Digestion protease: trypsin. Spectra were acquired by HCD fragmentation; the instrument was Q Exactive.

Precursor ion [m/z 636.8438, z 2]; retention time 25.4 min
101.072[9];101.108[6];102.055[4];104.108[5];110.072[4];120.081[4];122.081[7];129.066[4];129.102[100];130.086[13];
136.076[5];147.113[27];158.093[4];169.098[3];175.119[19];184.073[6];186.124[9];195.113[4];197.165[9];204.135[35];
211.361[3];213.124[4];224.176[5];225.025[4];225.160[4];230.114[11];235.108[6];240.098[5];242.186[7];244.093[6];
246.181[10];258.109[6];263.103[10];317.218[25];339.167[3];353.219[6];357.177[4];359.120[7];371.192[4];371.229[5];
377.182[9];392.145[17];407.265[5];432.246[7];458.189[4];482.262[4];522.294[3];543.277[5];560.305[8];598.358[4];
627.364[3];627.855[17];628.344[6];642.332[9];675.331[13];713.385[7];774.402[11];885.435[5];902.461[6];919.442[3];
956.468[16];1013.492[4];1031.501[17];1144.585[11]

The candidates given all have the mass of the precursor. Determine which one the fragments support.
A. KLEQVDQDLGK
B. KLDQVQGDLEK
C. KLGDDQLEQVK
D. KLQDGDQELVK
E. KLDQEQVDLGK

A

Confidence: near certain
Peak labels:
Imm-Q: 101.072
a1: 101.108
Imm-E: 102.055
y1-H2O: 129.102
y1-NH3: 130.086
y1: 147.113
y2-H2O: 186.124
y2: 204.135
b2-H2O: 224.176
b2-NH3: 225.160
EQ-CO internal: 230.114
EQ-H2O internal: 240.098
b2: 242.186
DQ internal: 244.093
EQ internal: 258.109
y3: 317.218
EQV-H2O internal: 339.167
b3-H2O: 353.219
EQV internal: 357.177
DQD internal: 359.120
LEQ internal: 371.192
b3: 371.229
y4: 432.246
VDQD internal: 458.189
b4-NH3: 482.262
y5-NH3: 543.277
y5: 560.305
b5: 598.358
y6: 675.331
b6: 713.385
y7: 774.402
y8-NH3: 885.435
y8: 902.461
b8: 956.468
y9-H2O: 1013.492
y9: 1031.501
y10: 1144.585